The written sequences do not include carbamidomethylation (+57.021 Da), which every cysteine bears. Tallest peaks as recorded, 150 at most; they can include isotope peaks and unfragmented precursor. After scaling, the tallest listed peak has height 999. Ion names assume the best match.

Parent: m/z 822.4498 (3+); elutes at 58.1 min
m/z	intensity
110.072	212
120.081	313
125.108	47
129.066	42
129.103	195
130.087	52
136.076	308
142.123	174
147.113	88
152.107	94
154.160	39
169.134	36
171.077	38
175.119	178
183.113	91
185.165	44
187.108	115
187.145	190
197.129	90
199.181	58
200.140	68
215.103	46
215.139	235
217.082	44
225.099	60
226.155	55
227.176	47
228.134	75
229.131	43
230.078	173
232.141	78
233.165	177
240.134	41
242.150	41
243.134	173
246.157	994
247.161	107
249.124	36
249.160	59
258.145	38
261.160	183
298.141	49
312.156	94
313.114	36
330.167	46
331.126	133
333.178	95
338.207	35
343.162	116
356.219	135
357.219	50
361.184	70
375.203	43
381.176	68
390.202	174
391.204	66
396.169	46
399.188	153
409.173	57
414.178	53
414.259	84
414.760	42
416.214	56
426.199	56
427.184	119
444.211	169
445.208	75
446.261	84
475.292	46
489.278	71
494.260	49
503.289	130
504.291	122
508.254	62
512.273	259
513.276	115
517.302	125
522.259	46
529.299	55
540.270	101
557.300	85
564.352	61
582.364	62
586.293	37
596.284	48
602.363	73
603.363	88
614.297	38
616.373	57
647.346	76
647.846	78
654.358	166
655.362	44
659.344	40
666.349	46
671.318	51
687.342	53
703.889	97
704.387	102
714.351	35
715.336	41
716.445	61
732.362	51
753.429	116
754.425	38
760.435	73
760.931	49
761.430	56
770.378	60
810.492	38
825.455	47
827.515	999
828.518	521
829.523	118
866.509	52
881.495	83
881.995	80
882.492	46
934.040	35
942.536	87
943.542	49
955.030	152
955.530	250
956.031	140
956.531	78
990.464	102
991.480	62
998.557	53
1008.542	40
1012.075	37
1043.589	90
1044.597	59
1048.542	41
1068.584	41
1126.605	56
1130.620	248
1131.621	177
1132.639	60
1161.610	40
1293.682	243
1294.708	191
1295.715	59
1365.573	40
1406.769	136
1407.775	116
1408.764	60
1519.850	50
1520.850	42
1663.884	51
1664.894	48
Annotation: 175.119 = y1 | 246.157 = y2 | 361.184 = y3 | 489.278 = y4 | 602.363 = y5 | 827.515 = y7 | 414.259 = y7++ | 942.536 = y8 | 1043.589 = y9 | 1130.620 = y10 | 1293.682 = y11 | 647.346 = y11++ | 1406.769 = y12 | 703.889 = y12++ | 1519.850 = y13 | 760.435 = y13++ | 881.495 = y15++ | 955.030 = y16++ | 1068.584 = y18++ | 215.139 = b2 | 330.167 = b3 | 444.211 = b4 | 557.300 = b5 | 229.131 = y2-NH3 | 810.492 = y7-NH3 | 197.129 = b2-H2O | 312.156 = b3-H2O | 426.199 = b4-H2O | 427.184 = b4-NH3 | 540.270 = b5-NH3 | 687.342 = b6-NH3 | 187.145 = a2 | 416.214 = a4 | 529.299 = a5 | 199.181 = internal-IL-CO | 200.140 = internal-NI-CO | 217.082 = internal-TD | 226.155 = internal-PK | 227.176 = internal-IL | 228.134 = internal-NI | 230.078 = internal-DN | 233.165 = internal-IF-CO | 243.134 = internal-LE | 261.160 = internal-IF | 313.114 = internal-TDN-H2O | 331.126 = internal-TDN | 338.207 = internal-LEI-H2O | 343.162 = internal-DNI | 356.219 = internal-LEI | 375.203 = internal-NIF | 390.202 = internal-FLE | 503.289 = internal-IFLE | 582.364 = internal-PKLKD | 120.081 = imm(F) | 136.076 = imm(Y) | 247.161 = y2 13C | 357.219 = internal-LEI 13C | 391.204 = internal-FLE 13C | 414.760 = y7++ 13C | 647.846 = y11++ 13C | 704.387 = y12++ 13C | 760.931 = y13++ 13C | 761.430 = y13++ 13C2 | 828.518 = y7 13C | 829.523 = y7 13C2 | 881.995 = y15++ 13C | 882.492 = y15++ 13C2 | 943.542 = y8 13C | 955.530 = y16++ 13C | 956.031 = y16++ 13C2 | 956.531 = y16++ 13C3 | 1044.597 = y9 13C | 1131.621 = y10 13C | 1407.775 = y12 13C | 1520.850 = y13 13C
Putative IDs:
1) LTDNIFLEILYSTDPKLKDAR | 99%
Mods: none | Chemical formula: C112H181N27O35 | Calculated mass: 2464.3213 Da | Precursor error: +2.5 ppm | Backbone bonds with an ion: 17 of 20 | Source protein: Deoxynucleoside triphosphate triphosphohydrolase SAMHD1 (SAMHD1, Q9Y3Z3) | Position in protein: 422-442 | Organism: Homo sapiens | Order taken from the database: L1-T2, L7-E8, P15-K16

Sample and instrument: Species of origin: Homo sapiens. Protease for the digest: trypsin. Fragmentation was done with HCD.